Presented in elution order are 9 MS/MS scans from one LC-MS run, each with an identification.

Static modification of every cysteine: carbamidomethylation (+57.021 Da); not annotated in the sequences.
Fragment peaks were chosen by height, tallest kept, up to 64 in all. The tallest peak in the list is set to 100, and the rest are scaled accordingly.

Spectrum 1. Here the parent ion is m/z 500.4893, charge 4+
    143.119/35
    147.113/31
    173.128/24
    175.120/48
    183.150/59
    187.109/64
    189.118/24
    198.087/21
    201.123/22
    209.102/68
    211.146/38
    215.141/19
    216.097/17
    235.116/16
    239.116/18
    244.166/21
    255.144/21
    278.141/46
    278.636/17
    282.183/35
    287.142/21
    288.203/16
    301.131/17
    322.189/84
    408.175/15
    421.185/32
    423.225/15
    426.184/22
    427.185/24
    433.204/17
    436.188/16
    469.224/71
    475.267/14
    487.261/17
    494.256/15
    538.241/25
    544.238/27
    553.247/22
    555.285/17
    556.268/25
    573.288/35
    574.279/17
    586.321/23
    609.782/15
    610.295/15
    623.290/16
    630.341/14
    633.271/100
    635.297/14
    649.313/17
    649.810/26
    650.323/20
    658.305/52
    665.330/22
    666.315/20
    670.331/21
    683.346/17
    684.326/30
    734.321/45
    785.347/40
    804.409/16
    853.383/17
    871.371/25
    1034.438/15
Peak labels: y1+ +K at 147.113, y3+ +CN at 421.185, y5+ +PD at 633.271, y6+ +T at 734.321, y7+ +H at 871.371, y7++ at 436.188, y8+ +Y at 1034.438, y9++ +A at 553.247, y10++ +L at 609.782, y11++ +P at 658.305, b2+ +AH at 209.102, b3+ +L at 322.189, b4+ +M(+15.99) at 469.224, b4++ at 235.116, b5++ +S at 278.636, b6+ +Q at 684.326, y7-H2O++ at 427.185, y9-H2O++ at 544.238, y11-H2O++ at 649.313, b5-H2O+ at 538.241, b6-H2O+ at 666.315, b10-NH3++ at 556.268, int. PL-CO at 183.150, int. SQ-H2O at 198.087, int. PL at 211.146, int. SQ at 216.097, int. HT at 239.116, int. PLA at 282.183, int. YH at 301.131, y11-H2O++ 13C at 649.810
Assignment: AHLM(+15.99)SQPLAYHTPDCNK
Confidence in the match: 99%
Alternative assignments: none
Molecular formula: C85H131N25O27S2 | Calculated mass: 1997.9088 Da | Precursor error: +9.7 ppm | Matched intensity: 56% | Cleavages seen: 13 of 16 | Protein's organism: Homo sapiens | Order taken from the database: A1-H2, P13-D14, C15-N16

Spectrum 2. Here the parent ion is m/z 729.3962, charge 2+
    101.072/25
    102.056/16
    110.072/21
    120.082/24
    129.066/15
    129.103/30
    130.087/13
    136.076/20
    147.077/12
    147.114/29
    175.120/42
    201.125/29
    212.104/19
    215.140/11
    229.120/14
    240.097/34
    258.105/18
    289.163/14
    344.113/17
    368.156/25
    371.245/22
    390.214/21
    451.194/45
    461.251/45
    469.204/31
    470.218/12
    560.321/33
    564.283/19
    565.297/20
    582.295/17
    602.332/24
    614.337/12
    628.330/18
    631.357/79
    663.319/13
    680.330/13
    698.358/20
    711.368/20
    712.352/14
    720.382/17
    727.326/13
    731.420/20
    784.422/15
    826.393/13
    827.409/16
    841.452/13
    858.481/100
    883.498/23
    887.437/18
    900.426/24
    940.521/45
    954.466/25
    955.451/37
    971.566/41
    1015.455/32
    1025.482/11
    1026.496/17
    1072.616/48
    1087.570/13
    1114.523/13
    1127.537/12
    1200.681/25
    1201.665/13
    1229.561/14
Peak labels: y1+ +R at 175.120, y3+ +GG at 289.163, y4+ +T at 390.214, y5+ +A at 461.251, y6+ +V at 560.321, y7+ +A at 631.357, y9+ +QV at 858.481, y10+ +L at 971.566, y11+ +T at 1072.616, y12+ +Q at 1200.681, b2+ +EQ at 258.105, y7-NH3+ at 614.337, y9-NH3+ at 841.452, b2-H2O+ at 240.097, b3-H2O+ at 368.156, b4-H2O+ at 469.204, b5-H2O+ at 582.295, a1+ at 102.056, parent-H2O++ at 720.382, int. TL at 215.140, imm(Q) at 101.072
Assignment: EQQTLQVAVATGGR
Confidence in the match: 99%
Alternative assignments: none
Molecular formula: C60H104N20O22 | Calculated mass: 1456.7634 Da | Precursor error: +9.9 ppm | Matched intensity: 44% | Cleavages seen: 10 of 13 | Protein's organism: Homo sapiens | Order taken from the database: E1-Q2, Q6-V7

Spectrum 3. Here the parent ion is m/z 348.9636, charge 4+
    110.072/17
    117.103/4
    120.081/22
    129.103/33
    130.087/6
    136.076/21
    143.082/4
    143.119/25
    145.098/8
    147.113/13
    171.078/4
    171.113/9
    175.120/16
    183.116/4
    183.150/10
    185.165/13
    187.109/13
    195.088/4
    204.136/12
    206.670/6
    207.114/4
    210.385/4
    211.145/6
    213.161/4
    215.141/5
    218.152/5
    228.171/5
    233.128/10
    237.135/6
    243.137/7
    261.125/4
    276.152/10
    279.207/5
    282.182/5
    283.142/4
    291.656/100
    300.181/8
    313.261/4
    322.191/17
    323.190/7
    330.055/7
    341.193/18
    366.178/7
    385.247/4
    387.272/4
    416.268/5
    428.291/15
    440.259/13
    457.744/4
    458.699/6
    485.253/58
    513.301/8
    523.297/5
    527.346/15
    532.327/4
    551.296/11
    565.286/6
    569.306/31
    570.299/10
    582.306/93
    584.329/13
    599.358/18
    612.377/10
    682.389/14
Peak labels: y1+ +K at 147.113, y2+ +G at 204.136, y3+ +H at 341.193, y4+ +V at 440.259, y5+ +E at 569.306, y6+ +I at 682.389, b2+ +VK at 228.171, b6+ at 612.377, y1-H2O+ at 129.103, y1-NH3+ at 130.087, y2-NH3+ at 187.109, y5-H2O+ at 551.296, y5-H2O++ at 276.152, b2-NH3+ at 211.145, int. EVH at 366.178, imm(H) at 110.072
Assignment: VKVLGDVIEVHGK
Confidence in the match: 99%
Alternative assignments: none
Molecular formula: C63H109N17O18 | Calculated mass: 1391.8136 Da | Precursor error: +8.3 ppm | Matched intensity: 26% | Cleavages seen: 8 of 12 | Protein's organism: Homo sapiens | Order taken from the database: V1-K2, V3-D6

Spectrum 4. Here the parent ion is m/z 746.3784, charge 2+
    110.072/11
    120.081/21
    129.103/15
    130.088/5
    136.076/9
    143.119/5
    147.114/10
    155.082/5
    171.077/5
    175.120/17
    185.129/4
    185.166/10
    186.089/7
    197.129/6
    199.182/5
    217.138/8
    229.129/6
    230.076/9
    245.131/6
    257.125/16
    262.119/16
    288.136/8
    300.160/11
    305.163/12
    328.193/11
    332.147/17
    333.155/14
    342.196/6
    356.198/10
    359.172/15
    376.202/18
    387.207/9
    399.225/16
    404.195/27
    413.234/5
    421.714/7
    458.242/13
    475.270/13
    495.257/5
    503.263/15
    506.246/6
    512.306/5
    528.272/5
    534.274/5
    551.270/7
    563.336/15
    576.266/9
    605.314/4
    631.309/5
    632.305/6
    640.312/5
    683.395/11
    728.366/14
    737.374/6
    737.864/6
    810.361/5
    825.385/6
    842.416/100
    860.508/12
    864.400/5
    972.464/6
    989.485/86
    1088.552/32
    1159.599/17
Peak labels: y1+ +R at 175.120, y5+ at 631.309, y7+ +PN at 842.416, y7++ at 421.714, y9+ +VF at 1088.552, y10+ +A at 1159.599, b3+ +FGG at 262.119, b4+ +A at 333.155, b5+ +A at 404.195, b6+ +V at 503.263, b10+ at 989.485, y2-NH3+ at 229.129, y7-NH3+ at 825.385, b10-NH3+ at 972.464, a4+ at 305.163, a5+ at 376.202, a6+ at 475.270, parent-H2O++ at 737.374, parent-NH3++ at 737.864, int. GGA at 186.089, int. FP at 245.131, int. GGAA at 257.125, int. FPN at 359.172, int. VFPN at 458.242, imm(F) at 120.081
Assignment: FGGAAVFPNQEQAR
Confidence in the match: 99%
Alternative assignments: none
Molecular formula: C66H98N20O20 | Calculated mass: 1490.7266 Da | Precursor error: +10.5 ppm | Matched intensity: 60% | Cleavages seen: 8 of 13 | Protein's organism: Homo sapiens | Order taken from the database: F1-G3, P8-N9, E11-A13

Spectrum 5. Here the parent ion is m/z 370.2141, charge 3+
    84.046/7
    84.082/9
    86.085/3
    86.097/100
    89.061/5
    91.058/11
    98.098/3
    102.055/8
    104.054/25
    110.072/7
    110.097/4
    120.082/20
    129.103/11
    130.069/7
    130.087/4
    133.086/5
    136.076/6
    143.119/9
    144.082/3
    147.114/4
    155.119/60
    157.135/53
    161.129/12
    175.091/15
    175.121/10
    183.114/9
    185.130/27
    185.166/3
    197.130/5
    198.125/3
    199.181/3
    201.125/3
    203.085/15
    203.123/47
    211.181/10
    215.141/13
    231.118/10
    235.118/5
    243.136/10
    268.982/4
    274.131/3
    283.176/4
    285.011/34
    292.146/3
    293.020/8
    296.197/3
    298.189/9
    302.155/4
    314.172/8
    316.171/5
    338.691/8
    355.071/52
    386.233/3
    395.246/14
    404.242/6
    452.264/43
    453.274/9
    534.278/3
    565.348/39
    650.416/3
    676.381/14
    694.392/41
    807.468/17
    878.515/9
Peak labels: y1+ +R at 175.121, y5+ at 565.348, y5++ at 283.176, y6+ +E at 694.392, y7++ +I at 404.242, b3+ +LMG at 302.155, y6-H2O+ at 676.381, y6-H2O++ at 338.691, imm(E-H2O) at 84.046, imm(L/I) at 86.097, imm(E) at 102.055, imm(M) at 104.054
Assignment: LMGIEVPPPR
Confidence in the match: 90%
Alternative assignments: none
Molecular formula: C50H85N13O13S | Calculated mass: 1107.6111 Da | Precursor error: +8.5 ppm | Matched intensity: 29% | Cleavages seen: 4 of 9 | Protein's organism: Homo sapiens | Order taken from the database: L1-G3, V6-P9

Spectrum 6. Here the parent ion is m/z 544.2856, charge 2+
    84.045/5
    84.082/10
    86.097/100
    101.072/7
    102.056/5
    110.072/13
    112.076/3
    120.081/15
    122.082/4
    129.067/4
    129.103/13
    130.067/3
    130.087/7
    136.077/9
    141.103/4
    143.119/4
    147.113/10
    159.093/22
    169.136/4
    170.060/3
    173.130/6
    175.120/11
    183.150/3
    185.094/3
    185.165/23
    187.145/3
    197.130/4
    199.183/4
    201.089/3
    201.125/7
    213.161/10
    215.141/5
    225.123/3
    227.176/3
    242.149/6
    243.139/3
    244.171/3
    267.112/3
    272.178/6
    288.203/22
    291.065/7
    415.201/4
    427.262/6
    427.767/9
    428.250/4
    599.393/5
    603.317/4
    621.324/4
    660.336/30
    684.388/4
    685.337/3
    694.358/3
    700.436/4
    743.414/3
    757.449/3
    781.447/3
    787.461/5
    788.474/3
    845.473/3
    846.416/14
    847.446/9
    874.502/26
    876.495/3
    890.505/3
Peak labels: y1+ +R at 175.120, y2+ +I at 288.203, y5+ +AED at 603.317, y6+ +G at 660.336, y7+ +W at 846.416, b2+ +GA at 129.067, b3+ +L at 242.149, b7+ at 685.337, y7-NH3++ at 415.201, a2+ at 101.072, int. AE at 201.089, imm(E-H2O) at 84.045, imm(L/I) at 86.097, imm(E) at 102.056, imm(W) at 159.093
Assignment: GALWGAEDIR
Confidence in the match: 99%
Alternative assignments: none
Molecular formula: C48H74N14O15 | Calculated mass: 1086.5458 Da | Precursor error: +10.0 ppm | Matched intensity: 45% | Cleavages seen: 7 of 9 | Protein's organism: Homo sapiens | Order taken from the database: G1-A2, A6-E7

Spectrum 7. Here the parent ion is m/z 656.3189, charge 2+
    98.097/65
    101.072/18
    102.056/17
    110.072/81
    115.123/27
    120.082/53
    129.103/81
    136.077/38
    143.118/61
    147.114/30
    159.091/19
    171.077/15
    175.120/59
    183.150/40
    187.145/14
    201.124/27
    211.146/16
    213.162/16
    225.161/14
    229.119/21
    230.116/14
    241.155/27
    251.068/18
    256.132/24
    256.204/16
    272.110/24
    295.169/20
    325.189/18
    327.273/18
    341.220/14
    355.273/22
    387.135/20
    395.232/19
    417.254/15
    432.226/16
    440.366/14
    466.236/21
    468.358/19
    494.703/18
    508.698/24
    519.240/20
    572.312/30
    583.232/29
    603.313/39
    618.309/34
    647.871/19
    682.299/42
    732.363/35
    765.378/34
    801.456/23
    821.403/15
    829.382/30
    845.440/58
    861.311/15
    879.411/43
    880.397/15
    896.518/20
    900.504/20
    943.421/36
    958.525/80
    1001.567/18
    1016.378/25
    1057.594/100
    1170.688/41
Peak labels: y1+ +R at 175.120, y4+ +TCM(+15.99) at 583.232, y5+ +V at 682.299, y6+ +F at 829.382, y7+ +N at 943.421, b3+ +TGP at 256.132, y4-CH4SO+ at 519.240, y5-CH4SO+ at 618.309, y6-CH4SO+ at 765.378, b5-NH3+ at 466.236, imm(F) at 120.082
Assignment: TGPLNFVTCM(+15.99)R
Confidence in the match: 99%
Alternative assignments: none
Molecular formula: C55H90N16O17S2 | Calculated mass: 1310.6111 Da | Precursor error: +9.2 ppm | Matched intensity: 20% | Cleavages seen: 6 of 10 | Protein's organism: Homo sapiens | Order taken from the database: T1-P3, T8-M10

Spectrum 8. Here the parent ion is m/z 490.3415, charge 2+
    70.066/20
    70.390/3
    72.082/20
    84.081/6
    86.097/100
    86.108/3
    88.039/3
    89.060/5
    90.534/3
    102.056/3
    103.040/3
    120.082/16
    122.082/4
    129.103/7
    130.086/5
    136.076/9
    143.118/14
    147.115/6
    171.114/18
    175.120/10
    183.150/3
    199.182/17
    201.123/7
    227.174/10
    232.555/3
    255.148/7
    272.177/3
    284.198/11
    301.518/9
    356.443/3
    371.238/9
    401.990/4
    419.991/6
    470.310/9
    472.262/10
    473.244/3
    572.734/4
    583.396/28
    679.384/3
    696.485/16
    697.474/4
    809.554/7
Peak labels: y1+ +R at 175.120, y3+ +PV at 371.238, y4+ +V at 470.310, y5+ +L at 583.396, y6+ +I at 696.485, y7+ +I at 809.554, b2+ +AV at 171.114, b3+ +I at 284.198, a2+ at 143.118, imm(P) at 70.066, imm(V) at 72.082, imm(L/I) at 86.097
Assignment: AVIILVPVR
Confidence in the match: 98%
Alternative assignments: none
Molecular formula: C47H86N12O10 | Calculated mass: 978.6590 Da | Precursor error: +9.6 ppm | Matched intensity: 60% | Cleavages seen: 6 of 8 | Protein's organism: Homo sapiens | Order taken from the database: A1-V2, P7-V8

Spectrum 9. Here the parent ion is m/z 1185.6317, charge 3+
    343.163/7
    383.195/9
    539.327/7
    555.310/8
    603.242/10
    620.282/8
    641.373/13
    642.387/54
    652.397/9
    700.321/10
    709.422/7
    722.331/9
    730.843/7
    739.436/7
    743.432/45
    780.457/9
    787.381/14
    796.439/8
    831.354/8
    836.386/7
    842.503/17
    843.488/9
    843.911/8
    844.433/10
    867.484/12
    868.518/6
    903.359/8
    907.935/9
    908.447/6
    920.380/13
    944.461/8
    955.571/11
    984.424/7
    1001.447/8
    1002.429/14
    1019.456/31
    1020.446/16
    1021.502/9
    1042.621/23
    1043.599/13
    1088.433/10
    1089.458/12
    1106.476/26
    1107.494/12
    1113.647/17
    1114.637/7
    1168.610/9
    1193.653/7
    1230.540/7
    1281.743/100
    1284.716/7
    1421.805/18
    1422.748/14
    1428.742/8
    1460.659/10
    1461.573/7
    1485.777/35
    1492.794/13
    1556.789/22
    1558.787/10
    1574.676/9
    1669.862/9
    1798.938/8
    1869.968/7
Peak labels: y6+ at 642.387, y7+ +T at 743.432, y8+ +V at 842.503, y9+ +L at 955.571, y10+ +S at 1042.621, y11+ +A at 1113.647, y13+ +PA at 1281.743, y13++ at 641.373, y15+ +GM(+15.99) at 1485.777, b9+ at 920.380, b10+ +V at 1019.456, b11+ +S at 1106.476, b15+ at 1460.659, y15-CH4SO+ at 1421.805, b6-NH3+ at 603.242, b9-NH3+ at 903.359, b10-H2O+ at 1001.447, b10-NH3+ at 1002.429, b11-NH3+ at 1089.458, int. PADV at 383.195
Assignment: ASFANEDGQVSPGSLLLAGAIAGM(+15.99)PAASLVTPADVIK
Confidence in the match: 90%
Alternative assignments: none
Molecular formula: C156H256N40O52S | Calculated mass: 3553.8338 Da | Precursor error: +11.1 ppm | Matched intensity: 54% | Cleavages seen: 12 of 36 | Protein's organism: Homo sapiens | Order taken from the database: A1-Q9, P12-L15, L16-A22, G23-M24, P25-A26, P32-K37

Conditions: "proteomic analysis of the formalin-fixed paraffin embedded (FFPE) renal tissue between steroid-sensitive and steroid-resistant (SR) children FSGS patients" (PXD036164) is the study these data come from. Source organism: Homo sapiens. Experimental condition: material: kidney biopsy, formalin-fixed paraffin-embedded; clinical group: focal segmental glomerulosclerosis (children). Protease used: trypsin. MS2 spectra: HCD, acquired on Q Exactive HF.